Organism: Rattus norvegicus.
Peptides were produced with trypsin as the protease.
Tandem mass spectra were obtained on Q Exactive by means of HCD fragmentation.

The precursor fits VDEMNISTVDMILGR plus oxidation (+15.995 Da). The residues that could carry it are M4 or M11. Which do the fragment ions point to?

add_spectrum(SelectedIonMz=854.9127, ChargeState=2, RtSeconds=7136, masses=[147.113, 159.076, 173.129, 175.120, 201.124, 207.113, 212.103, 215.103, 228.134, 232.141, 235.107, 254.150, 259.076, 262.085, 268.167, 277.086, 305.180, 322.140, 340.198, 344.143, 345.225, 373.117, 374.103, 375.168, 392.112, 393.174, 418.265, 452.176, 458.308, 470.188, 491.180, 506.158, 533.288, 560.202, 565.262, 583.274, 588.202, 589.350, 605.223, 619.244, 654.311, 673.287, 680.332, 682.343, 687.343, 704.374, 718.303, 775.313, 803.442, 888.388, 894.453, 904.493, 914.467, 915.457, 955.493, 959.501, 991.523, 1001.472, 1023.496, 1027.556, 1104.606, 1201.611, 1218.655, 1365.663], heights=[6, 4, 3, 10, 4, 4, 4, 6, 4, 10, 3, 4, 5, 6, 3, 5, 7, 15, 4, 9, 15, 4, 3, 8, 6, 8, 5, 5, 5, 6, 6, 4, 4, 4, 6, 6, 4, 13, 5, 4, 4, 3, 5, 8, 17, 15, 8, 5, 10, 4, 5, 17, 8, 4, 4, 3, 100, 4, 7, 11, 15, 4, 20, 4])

Site = M4; peptide = VDEM[+15.9949]NISTVDMILGR. On the basis of y8 at 904.493, y9 at 991.523 and y11 at 1218.655, the site that fits is M4, not M11.

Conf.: 0.99
Identified fragments: 173.129 (internal IS-CO) | 175.120 (y1) | 201.124 (internal IS) | 215.103 (b2) | 228.134 (internal NI) | 232.141 (y2) | 259.076 (internal EM[+15.9949]-H2O) | 262.085 (internal M[+15.9949]N) | 277.086 (internal EM[+15.9949]) | 344.143 (b3) | 345.225 (y3) | 374.103 (internal DEM[+15.9949]-H2O) | 375.168 (internal M[+15.9949]NI) | 392.112 (internal DEM[+15.9949]) | 458.308 (y4) | 491.180 (b4) | 506.158 (internal DEM[+15.9949]N) | 588.202 (b5-NH3) | 589.350 (y5) | 605.223 (b5) | 654.311 (b6-CH4SO) | 687.343 (y6-NH3) | 704.374 (y6) | 718.303 (b6) | 803.442 (y7) | 904.493 (y8) | 991.523 (y9) | 1104.606 (y10) | 1201.611 (y11-NH3) | 1218.655 (y11)